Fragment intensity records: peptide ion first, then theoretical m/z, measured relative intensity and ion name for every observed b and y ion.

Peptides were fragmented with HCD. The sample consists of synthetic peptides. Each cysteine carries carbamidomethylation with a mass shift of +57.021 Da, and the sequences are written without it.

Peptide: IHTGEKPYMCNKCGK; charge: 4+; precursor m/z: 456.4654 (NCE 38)
147.113|18 [y1]
204.134|28 [y2]
251.150|100 [b2]
255.141|3 [b7+++]
352.198|8 [b3]
364.165|70 [y3]
383.670|8 [y6++]
386.502|13 [y9+++]
449.191|17 [y7++]
463.740|2 [b8++]
487.232|3 [b12+++]
492.260|32 [y4]
530.722|21 [y8++]
538.262|10 [b5]
579.249|39 [y9++]
606.303|22 [y5]
643.296|6 [y10++]
736.328|4 [y12++]
766.333|44 [y6]
897.374|33 [y7]
1060.437|17 [y8]
1157.490|15 [y9]

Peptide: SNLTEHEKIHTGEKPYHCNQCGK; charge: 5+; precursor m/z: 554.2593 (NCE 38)
147.113|50 [y1]
202.082|95 [b2]
204.134|52 [y2]
364.165|100 [y3]
452.182|30 [y7++]
582.240|33 [y9++]
606.266|32 [y5]
739.319|33 [y12++]
766.297|54 [y6]
789.843|56 [y13++]
858.372|29 [y14++]
903.356|27 [y7]
1163.472|33 [y9]

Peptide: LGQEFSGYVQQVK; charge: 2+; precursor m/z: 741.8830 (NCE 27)
147.113|33 [y1]
171.113|18 [b2]
246.181|13 [y2]
299.171|43 [b3]
374.240|14 [y3]
428.214|31 [b4]
502.298|26 [y4]
575.282|7 [b5]
601.367|26 [y5]
662.314|13 [b6]
685.341|9 [y12++]
719.336|9 [b7]
764.430|11 [y6]
821.452|50 [y7]
882.399|20 [b8]
908.484|100 [y8]
1055.552|87 [y9]
1184.595|50 [y10]
1237.585|11 [b11]
1369.675|10 [y12]

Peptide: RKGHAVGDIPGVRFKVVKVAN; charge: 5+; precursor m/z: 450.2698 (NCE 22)
133.061|8 [y1]
204.098|1 [y2]
240.146|4 [b4++]
274.484|1 [b8+++]
275.664|9 [b5++]
315.203|4 [y6++]
325.198|9 [b6++]
411.222|100 [b8++]
431.261|6 [y4]
438.607|66 [y12+++]
467.764|61 [b9++]
476.301|11 [y13+++]
479.284|7 [b4]
530.330|13 [y5]
533.651|7 [y15+++]
540.314|12 [b15+++]
550.321|2 [b5]
566.674|6 [y16+++]
573.337|1 [b16+++]
580.369|2 [y10++]
590.353|2 [y17+++]
608.880|21 [y11++]
629.398|3 [y6]
649.389|6 [b6]
657.406|50 [y12++]
799.972|2 [y15++]
821.438|2 [b8]

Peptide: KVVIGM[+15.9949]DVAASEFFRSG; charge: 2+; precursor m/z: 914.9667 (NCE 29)
228.171|28 [b2]
319.172|10 [y3]
327.239|71 [b3]
440.323|45 [b4]
466.241|18 [y4]
497.345|13 [b5]
613.309|37 [y5]
742.352|19 [y6]
759.407|17 [b7]
801.385|36 [y15++]
829.384|45 [y7]
877.451|30 [b16++]
900.421|61 [y8]
971.458|100 [y9]
1070.526|46 [y10]
1185.553|47 [y11]
1389.610|54 [y13]

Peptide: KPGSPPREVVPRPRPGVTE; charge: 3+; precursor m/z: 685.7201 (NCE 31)
148.060|20 [y1]
226.155|18 [b2]
249.108|13 [y2]
370.208|5 [b4]
502.251|9 [y5]
504.783|10 [y9++]
524.301|5 [b10++]
554.317|5 [y10++]
603.851|100 [y11++]
650.878|24 [b12++]
668.373|14 [y12++]
755.405|16 [y7]
777.455|14 [b14++]
843.476|18 [y15++]
849.458|30 [b8]
915.503|20 [y17++]
964.029|54 [y18++]

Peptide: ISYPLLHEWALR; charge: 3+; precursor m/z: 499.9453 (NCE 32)
175.119|7 [y1]
201.123|11 [b2]
288.203|2 [y2]
359.240|4 [y3]
406.214|16 [y6++]
461.239|1 [b4]
462.756|16 [y7++]
519.298|9 [y8++]
545.319|15 [y4]
567.825|100 [y9++]
574.324|1 [b5]
649.356|16 [y10++]
674.362|22 [y5]
692.872|11 [y11++]
811.421|43 [y6]
924.505|25 [y7]
1037.589|11 [y8]
1134.642|15 [y9]
1210.625|1 [b10]

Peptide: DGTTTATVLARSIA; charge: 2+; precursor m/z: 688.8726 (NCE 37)
173.056|12 [b2]
274.103|24 [b3]
446.272|15 [y4]
517.309|37 [y5]
630.393|65 [y6]
729.462|58 [y7]
830.509|100 [y8]
901.547|88 [y9]
1002.594|55 [y10]
1103.642|22 [y11]
1174.606|7 [b12]

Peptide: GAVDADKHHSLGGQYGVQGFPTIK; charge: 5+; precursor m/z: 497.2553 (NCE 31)
129.066|3 [b2]
147.113|13 [y1]
228.134|5 [b3]
229.652|5 [y4++]
260.197|9 [y2]
303.186|1 [y5++]
343.161|4 [b4]
361.245|6 [y3]
395.727|4 [y7++]
415.871|2 [b13+++]
458.297|42 [y4]
458.557|18 [b14+++]
509.739|2 [b10++]
531.918|2 [b16+++]
555.303|1 [y10++]
566.281|4 [b11++]
594.791|2 [b12++]
605.366|6 [y5]
623.302|15 [b13++]
662.387|41 [y6]
687.331|100 [b14++]
768.863|3 [b15++]
790.446|20 [y7]
797.374|23 [b16++]
846.908|4 [b17++]
889.514|2 [y8]